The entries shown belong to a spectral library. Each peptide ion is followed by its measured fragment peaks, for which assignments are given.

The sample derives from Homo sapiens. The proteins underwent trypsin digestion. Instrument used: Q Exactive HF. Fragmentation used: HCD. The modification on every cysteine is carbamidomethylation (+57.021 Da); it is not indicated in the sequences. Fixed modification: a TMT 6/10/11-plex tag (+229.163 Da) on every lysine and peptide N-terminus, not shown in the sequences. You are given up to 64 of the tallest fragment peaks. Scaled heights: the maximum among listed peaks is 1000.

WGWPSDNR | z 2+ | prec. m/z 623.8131
[
mz 110.072 abund 646
mz 112.087 abund 71 imm R-NH3
mz 115.087 abund 47
mz 116.071 abund 53
mz 120.081 abund 62
mz 136.076 abund 173
mz 157.072 abund 49
mz 158.093 abund 126 y1-NH3
mz 159.092 abund 109 imm W
mz 173.150 abund 97
mz 175.119 abund 422 y1
mz 175.156 abund 53
mz 176.160 abund 90
mz 183.149 abund 98
mz 186.153 abund 71
mz 188.160 abund 101
mz 195.088 abund 52
mz 208.561 abund 83
mz 229.167 abund 50
mz 230.170 abund 997 whole tag
mz 230.177 abund 124
mz 237.135 abund 44
mz 238.082 abund 62
mz 248.181 abund 319
mz 248.187 abund 60
mz 255.109 abund 129
mz 272.135 abund 440 y2-NH3
mz 289.162 abund 1000 y2
mz 300.119 abund 82 internal PSD
mz 331.218 abund 54
mz 359.213 abund 163
mz 376.276 abund 59
mz 388.255 abund 131 a1
mz 414.162 abund 52 internal PSDN
mz 416.250 abund 201 b1
mz 431.189 abund 41
mz 444.302 abund 55
mz 468.245 abund 50
mz 472.297 abund 185
mz 473.271 abund 400 b2
mz 496.756 abund 88
mz 528.241 abund 57
mz 554.221 abund 69
mz 558.345 abund 52
mz 559.349 abund 70
mz 561.277 abund 59
mz 571.248 abund 149 y5-NH3
mz 588.274 abund 134 y5
mz 607.365 abund 49
mz 631.356 abund 360 a3
mz 635.360 abund 233
mz 659.350 abund 310 b3
mz 672.432 abund 60
mz 770.429 abund 55
mz 798.423 abund 194
mz 831.374 abund 131 y7
mz 958.463 abund 97 b6
mz 1017.454 abund 57
mz 1087.638 abund 59
mz 1088.491 abund 88
mz 1089.491 abund 125
mz 1090.652 abund 45
mz 1091.501 abund 67
mz 1092.500 abund 86
]
Probability: 98%

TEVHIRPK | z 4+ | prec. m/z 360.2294
[
mz 110.072 abund 1000 imm H
mz 112.087 abund 36 imm R-NH3
mz 115.087 abund 34
mz 116.071 abund 26
mz 157.108 abund 33
mz 166.061 abund 33
mz 173.150 abund 51
mz 175.119 abund 45
mz 175.157 abund 27
mz 176.160 abund 53
mz 178.134 abund 37
mz 185.103 abund 32
mz 186.153 abund 37
mz 188.160 abund 62
mz 208.504 abund 66
mz 208.510 abund 26
mz 223.155 abund 157 internal HI-CO
mz 230.170 abund 652 whole tag
mz 237.135 abund 60 internal VH
mz 237.168 abund 59 y2²⁺
mz 251.150 abund 100 internal HI
mz 253.166 abund 203
mz 255.145 abund 26
mz 261.661 abund 124
mz 270.192 abund 66 internal IR
mz 287.192 abund 103
mz 293.862 abund 245 y5³⁺
mz 303.223 abund 151 a1
mz 306.706 abund 31 y3-NH3²⁺
mz 313.207 abund 69
mz 315.219 abund 92 y3²⁺
mz 331.218 abund 415 b1
mz 334.700 abund 28
mz 348.244 abund 65
mz 348.698 abund 36 b4²⁺
mz 371.761 abund 533 y4²⁺
mz 376.276 abund 183 y1
mz 385.256 abund 98
mz 390.225 abund 41
mz 407.251 abund 46 internal HIR
mz 416.234 abund 56
mz 431.777 abund 35 y5-NH3²⁺
mz 432.266 abund 354 a2
mz 439.789 abund 26
mz 440.290 abund 399 y5²⁺
mz 442.250 abund 77 b2-H2O
mz 459.257 abund 34
mz 460.260 abund 862 b2
mz 473.329 abund 509 y2
mz 489.824 abund 62 y6²⁺
mz 513.325 abund 55
mz 522.315 abund 51
mz 531.334 abund 112 a3
mz 554.346 abund 39 y7²⁺
mz 559.329 abund 179 b3
mz 584.388 abund 44
mz 587.398 abund 41
mz 588.396 abund 46
mz 612.403 abund 83 y3-NH3
mz 721.448 abund 59
mz 722.446 abund 87
mz 724.456 abund 43
mz 725.455 abund 46
mz 725.488 abund 28 y4-NH3
]
Probability: 99%

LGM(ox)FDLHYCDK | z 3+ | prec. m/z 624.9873
[
mz 110.072 abund 1000 imm H
mz 120.081 abund 280 imm F
mz 136.076 abund 68 imm Y
mz 166.061 abund 53
mz 173.150 abund 30
mz 176.166 abund 42
mz 181.097 abund 23
mz 185.127 abund 25
mz 186.153 abund 18
mz 188.166 abund 39
mz 191.118 abund 20
mz 208.161 abund 54
mz 219.149 abund 18
mz 223.155 abund 51 internal LH-CO
mz 230.170 abund 253 whole tag
mz 230.177 abund 276
mz 234.124 abund 52
mz 248.181 abund 23
mz 251.150 abund 113 internal LH
mz 263.103 abund 32 internal FD
mz 265.679 abund 21
mz 273.135 abund 83 internal HY-CO
mz 301.129 abund 65 internal HY
mz 307.691 abund 38
mz 315.259 abund 31 a1
mz 315.266 abund 29
mz 343.254 abund 32 b1
mz 343.261 abund 32
mz 364.712 abund 80
mz 376.276 abund 200 y1
mz 378.710 abund 130
mz 384.296 abund 22
mz 400.275 abund 44 b2
mz 414.213 abund 22 internal LHY
mz 452.244 abund 28
mz 476.232 abund 64 y5²⁺
mz 481.349 abund 40
mz 483.315 abund 77 b3-CH4SO
mz 491.305 abund 142 y2
mz 503.238 abund 33
mz 547.314 abund 55 b3
mz 576.374 abund 84
mz 590.375 abund 43
mz 602.388 abund 23
mz 630.384 abund 41 b4-CH4SO
mz 642.368 abund 20
mz 647.410 abund 21
mz 651.336 abund 281 y3
mz 673.428 abund 30
mz 737.448 abund 27
mz 745.411 abund 673 b5-CH4SO
mz 756.411 abund 80
mz 794.384 abund 21
mz 808.478 abund 35
mz 809.408 abund 140 b5
mz 814.400 abund 335 y4
mz 830.501 abund 45
mz 858.495 abund 138 b6-CH4SO
mz 894.496 abund 21 a6
mz 903.479 abund 23
mz 922.495 abund 49 b6
mz 951.460 abund 29 y5
mz 1090.557 abund 22
mz 1090.615 abund 63
]
Probability: 99%

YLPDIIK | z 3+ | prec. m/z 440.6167
[
mz 120.081 abund 64
mz 136.076 abund 31 imm Y
mz 157.097 abund 33
mz 173.150 abund 36
mz 175.156 abund 15
mz 176.160 abund 22
mz 176.166 abund 16
mz 181.097 abund 76
mz 185.092 abund 25 internal PD-CO
mz 186.153 abund 27
mz 188.160 abund 25
mz 195.076 abund 14
mz 199.180 abund 40
mz 202.086 abund 17
mz 213.087 abund 103 internal PD
mz 229.167 abund 20
mz 230.081 abund 24
mz 230.170 abund 538 whole tag
mz 230.176 abund 89
mz 248.181 abund 41
mz 273.212 abund 18
mz 278.114 abund 20
mz 280.166 abund 49
mz 287.198 abund 26
mz 301.207 abund 19
mz 315.259 abund 19
mz 331.254 abund 33
mz 343.254 abund 49
mz 343.261 abund 15
mz 345.197 abund 21
mz 359.249 abund 22 y1-NH3
mz 365.238 abund 172 a1
mz 375.272 abund 39
mz 376.276 abund 1000 y1
mz 384.296 abund 47
mz 386.260 abund 18
mz 392.230 abund 22
mz 392.249 abund 23
mz 393.233 abund 640 b1
mz 405.273 abund 20
mz 448.275 abund 23
mz 456.338 abund 72
mz 458.281 abund 16
mz 478.323 abund 135 a2
mz 488.356 abund 20
mz 489.360 abund 542 y2
mz 490.319 abund 15
mz 497.381 abund 31
mz 505.314 abund 26
mz 506.318 abund 638 b2
mz 527.377 abund 69
mz 571.365 abund 16
mz 594.398 abund 14
mz 602.444 abund 49 y3
mz 603.371 abund 16 b3
mz 611.424 abund 20
mz 620.397 abund 16
mz 642.404 abund 205
mz 646.413 abund 44
mz 717.394 abund 33
mz 717.471 abund 21 y4
mz 718.397 abund 792 b4
mz 803.486 abund 23 a5
mz 831.482 abund 20 b5
]
Probability: 99%

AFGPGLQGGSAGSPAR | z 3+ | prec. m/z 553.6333
[
mz 110.072 abund 33
mz 112.087 abund 40 imm R-NH3
mz 115.087 abund 55
mz 116.071 abund 31
mz 140.082 abund 46
mz 141.102 abund 48 internal PA-CO
mz 155.081 abund 30 internal GP
mz 158.092 abund 77 y1-NH3
mz 169.061 abund 42
mz 169.097 abund 67 internal PA
mz 173.150 abund 34
mz 175.119 abund 246 y1
mz 186.087 abund 35 internal QG
mz 186.124 abund 55
mz 186.153 abund 28
mz 198.087 abund 30
mz 229.130 abund 52 y2-NH3
mz 230.170 abund 268 whole tag
mz 230.177 abund 84
mz 248.181 abund 33
mz 248.187 abund 29
mz 255.145 abund 107
mz 272.172 abund 59
mz 273.212 abund 82 a1
mz 283.176 abund 43
mz 295.104 abund 61
mz 301.207 abund 185 b1
mz 326.182 abund 277 y3-NH3
mz 331.218 abund 40
mz 343.209 abund 108 y3
mz 369.188 abund 33
mz 384.296 abund 35
mz 420.280 abund 49 a2
mz 430.241 abund 48 y4
mz 435.215 abund 54 y10-H2O²⁺
mz 448.276 abund 212 b2
mz 469.252 abund 29 y5-H2O
mz 477.303 abund 35 a3
mz 478.287 abund 40
mz 487.262 abund 287 y5
mz 499.298 abund 49
mz 505.297 abund 583 b3
mz 558.300 abund 117 y6
mz 579.337 abund 31
mz 602.350 abund 59 b4
mz 607.329 abund 140
mz 631.377 abund 165 a5
mz 645.331 abund 98 y7
mz 658.368 abund 42
mz 659.372 abund 1000 b5
mz 702.353 abund 122 y8
mz 720.412 abund 39
mz 741.364 abund 49 y9-H2O
mz 744.461 abund 205 a6
mz 759.374 abund 389 y9
mz 772.456 abund 122 b6
mz 775.409 abund 29
mz 834.456 abund 40
mz 869.423 abund 30 y10-H2O
mz 870.406 abund 75 y10-NH3
mz 887.433 abund 54 y10
mz 947.492 abund 46
mz 948.494 abund 61
mz 951.501 abund 76
]
Probability: 99%